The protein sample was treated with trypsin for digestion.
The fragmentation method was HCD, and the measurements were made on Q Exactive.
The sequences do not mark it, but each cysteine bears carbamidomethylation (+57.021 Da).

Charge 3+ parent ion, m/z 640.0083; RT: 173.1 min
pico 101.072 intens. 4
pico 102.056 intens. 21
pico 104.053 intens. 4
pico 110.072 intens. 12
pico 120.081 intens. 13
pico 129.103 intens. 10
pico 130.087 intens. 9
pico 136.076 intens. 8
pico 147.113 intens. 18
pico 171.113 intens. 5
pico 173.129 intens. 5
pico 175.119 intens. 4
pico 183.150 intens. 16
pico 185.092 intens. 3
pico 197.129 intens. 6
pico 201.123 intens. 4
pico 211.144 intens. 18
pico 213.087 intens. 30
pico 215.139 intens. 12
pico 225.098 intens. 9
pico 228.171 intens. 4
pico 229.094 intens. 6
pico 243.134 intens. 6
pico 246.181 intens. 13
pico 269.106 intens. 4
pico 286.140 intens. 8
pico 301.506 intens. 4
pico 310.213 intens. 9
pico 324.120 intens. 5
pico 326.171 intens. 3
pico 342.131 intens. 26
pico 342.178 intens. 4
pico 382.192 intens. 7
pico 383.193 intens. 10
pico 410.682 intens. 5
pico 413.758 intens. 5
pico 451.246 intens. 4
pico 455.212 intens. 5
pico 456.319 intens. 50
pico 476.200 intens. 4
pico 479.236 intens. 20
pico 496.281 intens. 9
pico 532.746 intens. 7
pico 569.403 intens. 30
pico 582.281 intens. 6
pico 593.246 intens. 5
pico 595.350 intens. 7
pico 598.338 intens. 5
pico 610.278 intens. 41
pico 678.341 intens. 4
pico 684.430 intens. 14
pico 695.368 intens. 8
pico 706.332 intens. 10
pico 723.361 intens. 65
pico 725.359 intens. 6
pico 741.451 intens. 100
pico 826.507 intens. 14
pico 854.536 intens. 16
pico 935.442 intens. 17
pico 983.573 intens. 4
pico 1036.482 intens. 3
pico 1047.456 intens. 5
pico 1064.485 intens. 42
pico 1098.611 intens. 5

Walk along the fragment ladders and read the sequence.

The neutral mass of the precursor (m/z 640.0083, 3+) is 1917.003 Da.

y ladder as read from the C-terminus, with water plus a proton (19.018) as the base:
y1 147.113: +128.095 = K
y2 246.181: +99.068 = V
y4 456.319: +210.138 = a gap that fits L/I + P (order open)
y5 569.403: +113.084 = L/I
y6 684.430: +115.027 = D
y7 741.451: +57.021 = G
y8 854.536: +113.085 = L/I
y9 983.573: +129.037 = E
y10 1098.611: +115.038 = D
The whole peptide (MH+) lies 819.40 above the last y ion, matching an unassigned stretch

Reading the b ions from the N-terminus, with a proton (1.007) as the start:
b2 229.094: +228.087 = a gap that fits M + P, or N + N (order open)
b3 342.178: +113.084 = L/I
b4 479.236: +137.058 = H
b5 610.278: +131.042 = M
b6 723.361: +113.083 = L/I
b8 935.442: +212.081 = a gap that fits D + P (order open)
b9 1064.485: +129.043 = E

The complement of y 1098.611 lies 97.05 from b 723.361: P

From these steps alone: <gap 228.087>LHMLPDELGDL<gap 210.138>VK. Each L may be isoleucine.

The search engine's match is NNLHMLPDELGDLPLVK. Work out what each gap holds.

228.087 = NN (calculated 228.086)
210.138 = PL (calculated 210.137)
The peptide's calculated mass is 1917.003 Da.

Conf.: 99%
Fragment annotation:
102.06,E immonium
104.05,M immonium
110.07,H immonium
129.10,y1-H2O
130.09,y1-NH3
147.11,y1
171.11,LG internal
183.15,LP-CO internal
185.09,PD-CO internal
211.14,LP internal
213.09,PD internal
215.14,EL-CO internal
228.17,y2-H2O
229.09,b2
243.13,EL internal
246.18,y2
269.11,HM internal
286.14,LGD internal
310.21,PLV internal
324.12,PDE-H2O internal
326.17,LPD internal
342.13,PDE internal
342.18,b3
382.19,LHM internal
383.19,GDLP internal
455.21,LPDE internal
456.32,y4
479.24,b4
532.75,b9++
569.40,y5
582.28,a5
593.25,b5-NH3
598.34,y11++
610.28,b5
684.43,y6
695.37,a6
706.33,b6-NH3
723.36,b6
741.45,y7
854.54,y8
935.44,b8
983.57,y9
1047.46,b9-NH3
1064.49,b9
1098.61,y10